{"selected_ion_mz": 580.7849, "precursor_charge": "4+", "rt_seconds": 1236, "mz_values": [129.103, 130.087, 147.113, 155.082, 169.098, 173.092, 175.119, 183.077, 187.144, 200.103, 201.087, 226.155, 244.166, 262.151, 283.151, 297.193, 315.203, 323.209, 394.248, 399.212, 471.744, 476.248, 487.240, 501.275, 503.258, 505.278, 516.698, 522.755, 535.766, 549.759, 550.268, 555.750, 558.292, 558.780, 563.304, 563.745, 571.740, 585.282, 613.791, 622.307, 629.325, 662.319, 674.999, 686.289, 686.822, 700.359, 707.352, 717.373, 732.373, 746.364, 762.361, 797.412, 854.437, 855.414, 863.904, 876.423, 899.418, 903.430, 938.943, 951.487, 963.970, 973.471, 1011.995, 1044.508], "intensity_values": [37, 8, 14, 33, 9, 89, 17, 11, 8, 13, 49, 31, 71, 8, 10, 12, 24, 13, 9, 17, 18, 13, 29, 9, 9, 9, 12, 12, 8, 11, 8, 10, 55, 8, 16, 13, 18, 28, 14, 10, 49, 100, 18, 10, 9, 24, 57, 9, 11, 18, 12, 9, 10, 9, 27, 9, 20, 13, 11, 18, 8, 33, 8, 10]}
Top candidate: unidentified
Observed mass: 2319.110 Da

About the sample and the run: The biological material was derived from Homo sapiens. Experimental condition: material: lens fiber cells; extract: urea-insoluble fraction. Proteins were proteolysed with trypsin. Instrument used: Q Exactive. Fragmentation used: HCD.